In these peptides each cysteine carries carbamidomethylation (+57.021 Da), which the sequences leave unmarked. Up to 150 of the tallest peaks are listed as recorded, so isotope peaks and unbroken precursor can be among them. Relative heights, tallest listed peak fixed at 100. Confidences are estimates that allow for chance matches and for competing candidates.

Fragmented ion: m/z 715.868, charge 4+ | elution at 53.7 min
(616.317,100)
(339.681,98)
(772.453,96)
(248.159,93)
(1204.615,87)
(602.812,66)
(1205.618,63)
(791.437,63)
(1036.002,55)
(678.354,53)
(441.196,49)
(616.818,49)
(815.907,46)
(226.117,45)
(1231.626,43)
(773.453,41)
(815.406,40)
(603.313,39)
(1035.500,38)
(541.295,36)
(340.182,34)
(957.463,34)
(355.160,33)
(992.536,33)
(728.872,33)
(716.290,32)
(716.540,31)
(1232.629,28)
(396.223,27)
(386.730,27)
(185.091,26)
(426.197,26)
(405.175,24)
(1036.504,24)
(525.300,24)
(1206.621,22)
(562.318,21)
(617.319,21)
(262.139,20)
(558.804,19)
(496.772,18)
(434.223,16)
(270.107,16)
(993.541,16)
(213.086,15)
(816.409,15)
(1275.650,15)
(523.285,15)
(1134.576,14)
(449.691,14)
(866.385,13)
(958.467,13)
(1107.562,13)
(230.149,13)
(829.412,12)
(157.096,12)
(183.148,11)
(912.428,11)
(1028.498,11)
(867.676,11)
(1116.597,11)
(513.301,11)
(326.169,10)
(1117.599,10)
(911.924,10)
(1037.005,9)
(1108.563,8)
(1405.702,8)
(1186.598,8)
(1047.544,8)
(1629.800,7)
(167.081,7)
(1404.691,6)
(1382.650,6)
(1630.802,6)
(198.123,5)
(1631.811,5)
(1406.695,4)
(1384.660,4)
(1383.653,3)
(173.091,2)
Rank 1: PSATALHLPLDDPQEAPDGYPIKADTK
Reliability: 0.99
PTMs: none
Calculated mass: 2859.4291 Da
Share of listed intensity explained: 87%
Cleavages seen: 15 of 26
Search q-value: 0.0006
Source protein: LGFP repeat protein (MSMEG_2739, A0QVY4)
Position in protein: 749-775
Protein's organism: Mycolicibacterium smegmatis
Observed mass: 2859.443 Da
Order taken from the database: P1-S2, A3-L6, P9-D11, P13-Q14, G19-Y20, P21-I22, A24-D25, T26-K27
Peak annotations: [(157.096, "a2"), (167.081, "b2-H2O"), (173.091, "y3-H2O^2+"), (185.091, "b2"), (198.123, "internal PQ-CO"), (213.086, "internal DP"), (226.117, "internal PQ"), (230.149, "y2-H2O"), (248.159, "y2"), (270.107, "internal PDG"), (326.169, "internal PLD"), (339.681, "b7^2+"), (340.182, "b7^2+ isotope"), (355.160, "internal PQE"), (386.730, "y7^2+"), (396.223, "b8^2+"), (426.197, "internal PQEA"), (434.223, "y4"), (441.196, "internal PLDD"), (496.772, "y9^2+"), (513.301, "a6"), (523.285, "b6-H2O"), (525.300, "internal PIKAD"), (541.295, "b6"), (558.804, "b11^2+"), (562.318, "y5"), (602.812, "y11^2+"), (603.313, "y11^2+ isotope"), (616.317, "b12^2+"), (616.818, "b12^2+ isotope"), (617.319, "b12^2+ 2nd isotope"), (678.354, "b7"), (728.872, "b14^2+"), (772.453, "y7"), (773.453, "y7 isotope"), (791.437, "b8"), (815.406, "y15^2+"), (815.907, "y15^2+ isotope"), (816.409, "y15^2+ 2nd isotope"), (992.536, "y9"), (993.541, "y9 isotope"), (1035.500, "y19^2+"), (1036.002, "y19^2+ isotope"), (1036.504, "y19^2+ 2nd isotope"), (1037.005, "y19^2+ 3rd isotope"), (1107.562, "y10"), (1108.563, "y10 isotope"), (1116.597, "b11"), (1117.599, "b11 isotope"), (1186.598, "y11-H2O"), (1204.615, "y11"), (1205.618, "y11 isotope"), (1206.621, "y11 2nd isotope"), (1231.626, "b12"), (1232.629, "b12 isotope"), (1275.650, "y12"), (1404.691, "y13"), (1405.702, "y13 isotope"), (1406.695, "y13 2nd isotope"), (1629.800, "y15"), (1630.802, "y15 isotope"), (1631.811, "y15 2nd isotope")]

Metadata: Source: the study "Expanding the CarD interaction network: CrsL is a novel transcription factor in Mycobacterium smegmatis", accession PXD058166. The sample under study is from Mycolicibacterium smegmatis. The sample: material: cells; genotype: ApeB-FLAG; treatment: anhydrotetracycline induction; dose: 10 ng/mL anhydrotetracycline; time: stationary phase (24 h); medium: Middlebrook 7H9 with 0.2% glycerol and 0.05% Tween 80; extract: anti-FLAG immunoprecipitation eluate. Proteins were cut into peptides with trypsin. The instrument in this experiment was Orbitrap Fusion Lumos; ions were fragmented by HCD.